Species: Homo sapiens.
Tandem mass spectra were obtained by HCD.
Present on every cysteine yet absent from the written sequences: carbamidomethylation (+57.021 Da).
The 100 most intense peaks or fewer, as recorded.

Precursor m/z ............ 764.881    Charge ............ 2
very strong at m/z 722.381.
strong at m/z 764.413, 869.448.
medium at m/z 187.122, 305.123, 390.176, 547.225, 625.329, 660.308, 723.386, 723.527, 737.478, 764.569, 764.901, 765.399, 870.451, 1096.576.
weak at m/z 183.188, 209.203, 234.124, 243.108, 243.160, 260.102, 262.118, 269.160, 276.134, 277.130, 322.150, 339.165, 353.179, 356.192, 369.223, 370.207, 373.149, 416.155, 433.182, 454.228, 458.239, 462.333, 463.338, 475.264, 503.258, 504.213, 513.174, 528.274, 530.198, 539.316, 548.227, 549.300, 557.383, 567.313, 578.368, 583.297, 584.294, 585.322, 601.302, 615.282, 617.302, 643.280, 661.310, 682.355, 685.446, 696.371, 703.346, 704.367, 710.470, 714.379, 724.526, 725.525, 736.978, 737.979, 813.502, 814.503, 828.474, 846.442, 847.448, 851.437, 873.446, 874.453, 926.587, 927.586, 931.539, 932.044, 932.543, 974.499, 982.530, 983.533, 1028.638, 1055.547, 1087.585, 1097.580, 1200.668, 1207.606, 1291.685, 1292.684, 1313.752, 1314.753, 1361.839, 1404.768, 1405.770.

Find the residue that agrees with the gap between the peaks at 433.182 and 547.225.
Subtraction gives 114.043, which matches the residue mass of asparagine (N) (114.043).

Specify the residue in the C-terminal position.
That is histidine (H).

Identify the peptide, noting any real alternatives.
#1 [+43.0058]-NFQNIFPPSATLH (0.99)

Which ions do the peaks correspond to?
269.160 → y2
370.207 → y3
528.274 → y5
625.329 → y6
722.381 → y7
869.448 → y8
982.530 → y9
1096.576 → y10
305.123 → b2
433.182 → b3
547.225 → b4
660.308 → b5
704.367 → y7-H2O
851.437 → y8-H2O
1207.606 → y11-NH3
416.155 → b3-NH3
530.198 → b4-NH3
643.280 → b5-NH3
277.130 → a2
243.108 → QN internal
276.134 → FQ internal
353.179 → PPSA internal
356.192 → QNI internal
390.176 → FQN internal
454.228 → PPSAT internal
503.258 → FQNI internal
567.313 → PPSATL internal
548.227 → b4 M+1
661.310 → b5 M+1
723.386 → y7 M+1
870.451 → y8 M+1
983.533 → y9 M+1
1097.580 → y10 M+1

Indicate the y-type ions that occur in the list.
y2, y3, y5, y6, y7, y8, y9 and y10.